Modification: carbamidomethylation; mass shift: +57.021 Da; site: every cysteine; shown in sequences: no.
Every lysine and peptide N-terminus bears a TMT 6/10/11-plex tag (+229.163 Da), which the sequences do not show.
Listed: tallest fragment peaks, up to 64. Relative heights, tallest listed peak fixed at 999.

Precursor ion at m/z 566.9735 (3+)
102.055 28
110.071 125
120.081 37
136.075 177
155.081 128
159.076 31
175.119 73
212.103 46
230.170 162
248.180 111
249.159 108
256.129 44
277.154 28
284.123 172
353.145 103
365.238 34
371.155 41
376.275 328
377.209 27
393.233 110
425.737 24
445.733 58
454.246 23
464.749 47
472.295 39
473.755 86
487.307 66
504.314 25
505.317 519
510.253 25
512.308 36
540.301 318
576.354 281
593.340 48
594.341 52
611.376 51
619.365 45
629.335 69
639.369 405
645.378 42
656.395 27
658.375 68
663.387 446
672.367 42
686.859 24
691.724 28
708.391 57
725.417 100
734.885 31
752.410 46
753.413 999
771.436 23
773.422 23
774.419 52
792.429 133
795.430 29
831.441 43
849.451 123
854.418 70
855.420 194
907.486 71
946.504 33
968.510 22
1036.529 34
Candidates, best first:
1. YFVNPGESAEK - 99%
Mods: only the fixed ones
Theoretical neutral mass: 1697.9030 Da
Bond coverage: 10 of 10
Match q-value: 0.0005
Protein: Phospholipase (CTHT_0038480, G0S8L2)
Position in protein: 784-794
Neutral mass: 1697.899 Da
Fragment assignments:
- y(1), 376.275
- y(2), 505.317
- y(3), 576.354
- y(4), 663.387
- y(5), 792.429
- y(6), 849.451
- y(7), 946.504
- y(7)++, 473.755
- b(1), 393.233
- b(2), 540.301
- b(3), 639.369
- b(4), 753.413
- b(6), 907.486
- b(7), 1036.529
- y(2)-H2O, 487.307
- y(4)-H2O, 645.378
- y(5)-H2O, 774.419
- y(6)-H2O, 831.441
- y(7)-H2O++, 464.749
- a(1), 365.238
- a(2), 512.308
- a(3), 611.376
- a(4), 725.417
- int. PG, 155.081
- int. SA, 159.076
- int. NP, 212.103
- int. PGE, 284.123
- int. PGES, 371.155
- imm. E, 102.055
- imm. F, 120.081
- imm. Y, 136.075
- intact tag, 230.170

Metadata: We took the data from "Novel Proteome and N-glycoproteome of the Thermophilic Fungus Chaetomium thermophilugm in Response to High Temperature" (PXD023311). Biological source: Thermochaetoides thermophila. Sample details: strain: CGMCC 3.17990; material: mycelium; medium: CCM medium; time: 3 days growth; temperature: 30, 50 and 55 °C mixed in one TMT set; fraction: 16. Protease: trypsin. Fragmentation: HCD; instrument: Q Exactive Plus.